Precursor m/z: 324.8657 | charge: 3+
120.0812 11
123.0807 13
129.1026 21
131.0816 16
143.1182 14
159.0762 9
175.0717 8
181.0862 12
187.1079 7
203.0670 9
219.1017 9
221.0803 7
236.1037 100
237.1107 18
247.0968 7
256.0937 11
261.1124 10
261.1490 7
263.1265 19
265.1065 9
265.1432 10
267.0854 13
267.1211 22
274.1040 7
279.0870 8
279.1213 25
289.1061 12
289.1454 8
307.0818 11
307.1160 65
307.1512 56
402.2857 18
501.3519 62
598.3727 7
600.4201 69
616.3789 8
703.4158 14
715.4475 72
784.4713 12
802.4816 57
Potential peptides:
#1 VASDVVRKV | 0.99
Modifications: none; Chemical formula: C42H77N13O13; Monoisotopic mass: 971.5764 Da; Error: -1.1 ppm; Protein: Glypican-1 (GPC1, P35052); Protein positions: 229-237
Explained peaks:
mz,ion
402.29,y3
501.35,y4
600.42,y5
715.45,y6
802.48,y7
784.47,y7-H2O
143.12,a2
256.09,ASD-H2O internal
274.10,ASD internal

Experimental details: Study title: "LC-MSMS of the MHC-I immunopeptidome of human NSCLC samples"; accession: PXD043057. Sample organism: Homo sapiens. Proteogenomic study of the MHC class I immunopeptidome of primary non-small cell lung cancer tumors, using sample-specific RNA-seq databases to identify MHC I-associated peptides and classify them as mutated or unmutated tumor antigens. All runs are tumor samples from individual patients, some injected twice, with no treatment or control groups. Sample conditions: material: lung tumor tissue; clinical group: non-small cell lung carcinoma; extract: MHC class I immunoprecipitation (W6/32), eluted peptides. The peptides were measured without protease digestion. Acquisition was done on orbitrap.